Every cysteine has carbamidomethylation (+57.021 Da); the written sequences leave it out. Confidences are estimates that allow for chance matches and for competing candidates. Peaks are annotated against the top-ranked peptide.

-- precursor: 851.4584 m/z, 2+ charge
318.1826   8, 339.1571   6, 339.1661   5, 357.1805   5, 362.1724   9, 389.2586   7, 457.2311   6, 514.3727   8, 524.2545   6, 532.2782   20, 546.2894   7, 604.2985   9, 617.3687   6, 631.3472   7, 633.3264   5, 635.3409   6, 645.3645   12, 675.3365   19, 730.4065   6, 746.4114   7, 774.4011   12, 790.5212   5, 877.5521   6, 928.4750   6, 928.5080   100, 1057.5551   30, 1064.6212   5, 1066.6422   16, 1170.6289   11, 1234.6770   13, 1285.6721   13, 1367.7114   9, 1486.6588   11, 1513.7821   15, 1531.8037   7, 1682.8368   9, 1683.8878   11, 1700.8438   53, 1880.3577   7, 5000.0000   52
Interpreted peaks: 631.3472 -> y5, 730.4065 -> y6, 928.5080 -> y8, 1057.5551 -> y9, 1170.6289 -> y10, 1285.6721 -> y11, 1531.8037 -> y13, 318.1826 -> b3, 532.2782 -> b5, 645.3645 -> b6, 774.4011 -> b7, 1367.7114 -> y12-NH3, 1513.7821 -> y13-H2O, 617.3687 -> a6, 746.4114 -> a7, 362.1724 -> int(FVD), 457.2311 -> int(VDLE)
Best match: AVFVDLEPTVIDEVR
Est. probability: 0.90
Formula: C77H124N18O25 | Monoisotopic mass: 1700.8985 Da | Intensity explained: 50% | Precursor neutral mass: 1700.902 Da | Residues whose order the peaks leave open: A1-V2, P8-T9, I11-R15

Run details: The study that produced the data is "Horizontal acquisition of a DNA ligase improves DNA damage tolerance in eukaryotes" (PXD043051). The specimen is from Adineta vaga. The sample: material: whole animal soluble protein extract. Protease used: trypsin. Source instrument: timsTOF Pro.